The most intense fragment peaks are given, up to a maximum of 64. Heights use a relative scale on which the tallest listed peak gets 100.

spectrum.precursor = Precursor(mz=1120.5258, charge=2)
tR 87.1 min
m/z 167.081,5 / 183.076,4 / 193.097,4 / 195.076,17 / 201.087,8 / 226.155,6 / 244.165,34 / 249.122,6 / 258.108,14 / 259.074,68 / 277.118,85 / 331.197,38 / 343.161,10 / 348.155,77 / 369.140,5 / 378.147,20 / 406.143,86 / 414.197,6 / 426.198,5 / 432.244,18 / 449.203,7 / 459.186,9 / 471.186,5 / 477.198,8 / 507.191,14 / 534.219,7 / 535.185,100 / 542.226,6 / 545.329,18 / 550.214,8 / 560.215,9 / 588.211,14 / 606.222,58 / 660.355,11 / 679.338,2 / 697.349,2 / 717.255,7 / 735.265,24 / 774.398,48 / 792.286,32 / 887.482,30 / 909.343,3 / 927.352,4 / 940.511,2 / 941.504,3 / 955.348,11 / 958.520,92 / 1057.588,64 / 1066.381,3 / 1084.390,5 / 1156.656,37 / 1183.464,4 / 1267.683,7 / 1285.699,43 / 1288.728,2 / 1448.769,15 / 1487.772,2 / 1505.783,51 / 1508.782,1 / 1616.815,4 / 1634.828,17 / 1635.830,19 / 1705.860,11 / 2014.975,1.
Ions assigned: [(183.076, "internal-EA-H2O"), (195.076, "b2-CH4SO"), (201.087, "internal-EA"), (226.155, "y2-H2O"), (244.165, "y2"), (249.122, "internal-FE-CO"), (258.108, "internal-AEG"), (259.074, "b2"), (277.118, "internal-FE"), (331.197, "y3"), (343.161, "internal-IND"), (348.155, "internal-FEA"), (378.147, "a3"), (406.143, "b3"), (414.197, "internal-AIND"), (432.244, "y4"), (449.203, "internal-GYEV"), (471.186, "b4-CH4SO"), (477.198, "internal-FEAE"), (507.191, "a4"), (535.185, "b4"), (542.226, "b5-CH4SO"), (545.329, "y5"), (588.211, "b5-H2O"), (606.222, "b5"), (660.355, "y6"), (717.255, "b6-H2O"), (735.265, "b6"), (774.398, "y7"), (792.286, "b7"), (887.482, "y8"), (927.352, "a8"), (940.511, "y9-H2O"), (955.348, "b8"), (958.520, "y9"), (1057.588, "y10"), (1066.381, "b9-H2O"), (1084.390, "b9"), (1156.656, "y11"), (1183.464, "b10"), (1267.683, "y12-H2O"), (1285.699, "y12"), (1448.769, "y13"), (1487.772, "y14-H2O"), (1505.783, "y14"), (1616.815, "y15-H2O"), (1634.828, "y15"), (1635.830, "y15 isotope"), (1705.860, "y16")]
Hits:
#1 (pyro)-QM(ox)FEAEGYEVVAINDLTSPK, 99%
Mods: cyclisation to pyroglutamate on the N-terminus and oxidation on M2; Monoisotopic mass: 2239.0355 Da; Bond coverage: 17 of 19; Neutral mass: 2239.037 Da; Order not fixed by the main ion series: Q1-M2, P19-K20

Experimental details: Proteins were proteolysed with trypsin. Data were collected on Q Exactive HF.